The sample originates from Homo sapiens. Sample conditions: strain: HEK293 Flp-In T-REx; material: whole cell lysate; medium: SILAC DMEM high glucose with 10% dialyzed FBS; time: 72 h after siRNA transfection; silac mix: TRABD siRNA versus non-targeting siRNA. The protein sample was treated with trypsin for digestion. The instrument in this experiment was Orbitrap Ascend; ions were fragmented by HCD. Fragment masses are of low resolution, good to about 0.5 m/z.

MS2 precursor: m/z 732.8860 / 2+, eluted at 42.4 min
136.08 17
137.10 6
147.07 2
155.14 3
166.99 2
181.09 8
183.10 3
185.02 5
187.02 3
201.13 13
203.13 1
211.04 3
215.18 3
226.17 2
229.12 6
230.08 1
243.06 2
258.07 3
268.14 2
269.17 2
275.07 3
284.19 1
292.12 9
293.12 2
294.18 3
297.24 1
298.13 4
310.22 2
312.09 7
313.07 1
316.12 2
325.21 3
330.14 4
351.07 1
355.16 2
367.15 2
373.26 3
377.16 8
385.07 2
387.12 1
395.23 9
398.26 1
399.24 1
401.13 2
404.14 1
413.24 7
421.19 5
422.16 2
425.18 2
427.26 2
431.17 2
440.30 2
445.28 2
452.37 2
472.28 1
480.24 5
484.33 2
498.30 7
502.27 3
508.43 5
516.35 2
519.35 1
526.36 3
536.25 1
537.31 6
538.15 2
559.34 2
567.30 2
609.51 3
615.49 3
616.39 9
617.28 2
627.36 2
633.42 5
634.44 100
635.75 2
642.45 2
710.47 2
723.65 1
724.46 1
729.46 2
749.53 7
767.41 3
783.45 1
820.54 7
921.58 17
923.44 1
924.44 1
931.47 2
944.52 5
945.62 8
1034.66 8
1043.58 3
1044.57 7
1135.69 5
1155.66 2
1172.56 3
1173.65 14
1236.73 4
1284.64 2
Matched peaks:
mz,ion
155.14,y1
325.21,y3
537.31,y5
634.44,y6
749.53,y7
820.54,y8
921.58,y9
1034.66,y10
1135.69,y11
1236.73,y12
229.12,b2
330.14,b3
431.17,b4
616.39,y6-H2O
413.24,b4-H2O
526.36,b5-H2O
201.13,a2
516.35,a5
538.15,y5 13C
617.28,y6-H2O 13C
Candidates, best first:
1. EVTTLTADPPDGIK(+8.01) - almost certain, 99%
Modified residues: a heavy SILAC label on K14
Theoretical neutral mass: 1463.7599 Da
Mass error: -1.7 ppm
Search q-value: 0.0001
Precursor neutral mass: 1463.757 Da
Order not fixed by the main ion series: E1-V2, P10-D11, G12-I13